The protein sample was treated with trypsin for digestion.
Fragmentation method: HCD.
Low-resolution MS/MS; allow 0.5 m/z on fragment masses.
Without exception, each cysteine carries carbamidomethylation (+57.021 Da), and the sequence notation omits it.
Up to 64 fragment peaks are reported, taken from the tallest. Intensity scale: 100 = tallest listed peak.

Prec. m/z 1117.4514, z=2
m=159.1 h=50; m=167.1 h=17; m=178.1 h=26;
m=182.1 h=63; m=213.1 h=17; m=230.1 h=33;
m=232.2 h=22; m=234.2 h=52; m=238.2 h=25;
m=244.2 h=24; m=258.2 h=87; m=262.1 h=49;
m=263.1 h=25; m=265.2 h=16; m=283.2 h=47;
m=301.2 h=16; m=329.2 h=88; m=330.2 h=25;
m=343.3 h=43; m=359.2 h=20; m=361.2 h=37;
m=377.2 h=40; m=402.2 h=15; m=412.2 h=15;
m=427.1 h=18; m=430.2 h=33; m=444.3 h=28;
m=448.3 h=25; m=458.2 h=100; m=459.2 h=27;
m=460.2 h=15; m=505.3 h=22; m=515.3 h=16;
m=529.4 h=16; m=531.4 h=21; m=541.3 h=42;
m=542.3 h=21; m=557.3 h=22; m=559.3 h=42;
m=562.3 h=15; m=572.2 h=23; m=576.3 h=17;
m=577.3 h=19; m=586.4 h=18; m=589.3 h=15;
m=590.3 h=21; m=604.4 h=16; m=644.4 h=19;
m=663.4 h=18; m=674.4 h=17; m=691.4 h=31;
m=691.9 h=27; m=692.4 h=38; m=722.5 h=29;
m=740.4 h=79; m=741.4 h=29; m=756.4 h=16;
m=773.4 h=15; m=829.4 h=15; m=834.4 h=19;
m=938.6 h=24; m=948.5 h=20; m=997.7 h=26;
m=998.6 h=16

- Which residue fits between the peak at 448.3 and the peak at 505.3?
  Observed difference: 57.0. Matching residue: glycine (G). Residue mass: 57.0.

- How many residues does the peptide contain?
  A total of 20 residues.

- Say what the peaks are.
  182.1 -> y1 +Y | 283.2 -> y2 +T | 412.2 -> y3 +E | 740.4 -> y6 +PCA | 262.1 -> b2 +NF | 377.2 -> b3 +D | 448.3 -> b4 +A | 505.3 -> b5 +G | 691.4 -> b6 +W | 265.2 -> y2-18 | 244.2 -> b2-18 | 359.2 -> b3-18 | 430.2 -> b4-18 | 834.4 -> b7-17 | 234.2 -> a2 | 663.4 -> a6 | 159.1 -> immonium W | 741.4 -> y6 M+1

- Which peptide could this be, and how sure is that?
  - NFDAGWCSIGASNNPCAETY, probability 99%

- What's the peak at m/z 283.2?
  At m/z 283.2: y2, corresponding to the last 2 residues (TY), charge 1+.

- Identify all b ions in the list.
  b2, b3, b4, b5 and b6.